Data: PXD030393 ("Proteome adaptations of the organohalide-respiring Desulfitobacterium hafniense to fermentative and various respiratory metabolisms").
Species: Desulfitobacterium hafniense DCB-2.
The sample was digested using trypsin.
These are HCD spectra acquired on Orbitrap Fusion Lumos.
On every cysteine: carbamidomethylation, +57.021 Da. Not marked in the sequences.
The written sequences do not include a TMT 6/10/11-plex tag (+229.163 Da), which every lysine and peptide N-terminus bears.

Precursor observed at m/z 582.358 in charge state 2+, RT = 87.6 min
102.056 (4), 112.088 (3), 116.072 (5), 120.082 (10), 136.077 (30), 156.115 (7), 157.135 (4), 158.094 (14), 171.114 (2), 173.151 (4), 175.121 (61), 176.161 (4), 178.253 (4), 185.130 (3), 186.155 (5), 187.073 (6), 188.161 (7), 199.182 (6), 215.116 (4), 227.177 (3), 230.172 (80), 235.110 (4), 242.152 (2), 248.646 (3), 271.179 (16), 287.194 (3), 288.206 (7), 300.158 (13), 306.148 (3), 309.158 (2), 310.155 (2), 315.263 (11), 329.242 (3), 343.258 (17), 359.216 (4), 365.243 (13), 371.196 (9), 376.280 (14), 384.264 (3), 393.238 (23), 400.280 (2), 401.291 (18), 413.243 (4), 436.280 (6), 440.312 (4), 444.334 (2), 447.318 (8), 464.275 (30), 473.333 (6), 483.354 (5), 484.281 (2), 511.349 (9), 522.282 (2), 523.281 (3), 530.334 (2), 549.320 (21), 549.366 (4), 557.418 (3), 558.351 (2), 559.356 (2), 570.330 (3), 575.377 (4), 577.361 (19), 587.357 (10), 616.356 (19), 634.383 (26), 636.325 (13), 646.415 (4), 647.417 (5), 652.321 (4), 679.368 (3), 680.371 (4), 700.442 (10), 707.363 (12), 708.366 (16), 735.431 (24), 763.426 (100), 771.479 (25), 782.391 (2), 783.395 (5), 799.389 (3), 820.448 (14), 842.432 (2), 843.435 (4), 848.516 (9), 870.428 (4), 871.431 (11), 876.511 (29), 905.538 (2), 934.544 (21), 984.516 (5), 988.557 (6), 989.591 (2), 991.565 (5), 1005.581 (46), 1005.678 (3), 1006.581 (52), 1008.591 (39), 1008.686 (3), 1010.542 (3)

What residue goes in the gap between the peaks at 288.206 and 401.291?
For a gap of 113.085, the match is leucine or isoleucine (L/I), with residue mass 113.084.

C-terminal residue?
R, arginine.

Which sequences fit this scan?
1. YAIGEIIR (0.99)

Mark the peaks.
- 102.056: immonium E
- 112.088: immonium R-NH3
- 136.077: immonium Y
- 157.135: internal-AI-CO
- 158.094: y1-NH3
- 171.114: internal-IG
- 175.121: y1
- 185.130: internal-AI
- 187.073: internal-GE
- 199.182: internal-II-CO
- 227.177: internal-II
- 230.172: whole tag
- 242.152: internal-AIG
- 271.179: y2-NH3
- 288.206: y2
- 300.158: internal-IGE
- 365.243: a1
- 371.196: internal-AIGE
- 384.264: y3-NH3
- 393.238: b1
- 401.291: y3
- 413.243: internal-IGEI
- 436.280: a2
- 464.275: b2
- 530.334: y4
- 549.366: a3
- 570.330: y5-NH3
- 577.361: b3
- 587.357: y5
- 634.383: b4
- 700.442: y6
- 735.431: a5
- 763.426: b5
- 771.479: y7
- 848.516: a6
- 876.511: b6
- 989.591: b7

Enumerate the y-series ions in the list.
y1, y2, y3, y4, y5, y6 and y7.